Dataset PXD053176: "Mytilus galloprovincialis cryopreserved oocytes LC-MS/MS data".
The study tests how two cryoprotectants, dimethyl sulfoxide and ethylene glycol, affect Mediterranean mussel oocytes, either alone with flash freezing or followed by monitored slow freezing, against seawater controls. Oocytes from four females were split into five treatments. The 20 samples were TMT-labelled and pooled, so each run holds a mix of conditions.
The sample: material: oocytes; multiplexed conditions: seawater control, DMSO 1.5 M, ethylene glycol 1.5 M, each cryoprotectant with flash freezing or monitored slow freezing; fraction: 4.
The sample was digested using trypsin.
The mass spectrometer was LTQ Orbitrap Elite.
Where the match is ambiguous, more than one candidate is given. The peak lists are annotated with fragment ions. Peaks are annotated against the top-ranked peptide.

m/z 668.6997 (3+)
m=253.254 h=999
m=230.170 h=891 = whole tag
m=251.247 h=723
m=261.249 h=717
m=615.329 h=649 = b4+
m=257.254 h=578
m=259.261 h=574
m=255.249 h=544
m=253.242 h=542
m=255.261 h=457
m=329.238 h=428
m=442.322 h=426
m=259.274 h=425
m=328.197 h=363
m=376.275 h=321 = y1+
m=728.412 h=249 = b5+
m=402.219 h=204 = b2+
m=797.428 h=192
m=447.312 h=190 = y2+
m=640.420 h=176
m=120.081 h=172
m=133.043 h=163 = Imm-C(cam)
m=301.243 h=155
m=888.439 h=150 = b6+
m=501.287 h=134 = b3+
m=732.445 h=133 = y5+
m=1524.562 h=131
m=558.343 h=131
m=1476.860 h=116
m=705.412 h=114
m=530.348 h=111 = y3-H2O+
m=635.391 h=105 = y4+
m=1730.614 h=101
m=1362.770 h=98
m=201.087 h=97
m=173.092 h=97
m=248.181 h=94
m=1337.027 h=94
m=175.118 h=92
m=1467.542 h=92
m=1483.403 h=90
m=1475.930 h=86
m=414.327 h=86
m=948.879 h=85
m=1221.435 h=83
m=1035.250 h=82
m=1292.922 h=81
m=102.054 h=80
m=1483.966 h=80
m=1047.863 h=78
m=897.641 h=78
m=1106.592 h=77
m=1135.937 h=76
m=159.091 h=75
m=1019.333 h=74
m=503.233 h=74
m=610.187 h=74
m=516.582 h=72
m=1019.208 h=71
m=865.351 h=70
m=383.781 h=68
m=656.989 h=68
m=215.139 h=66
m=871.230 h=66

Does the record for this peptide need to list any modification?
Yes, namely a TMT 6/10/11-plex tag on the N-terminus, carbamidomethylation on C6 and a TMT 6/10/11-plex tag on K15.

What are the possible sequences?
[TMT6plex]-GDVNIC[Carbamidomethyl]IVGDPSTAK[TMT6plex] [0.99]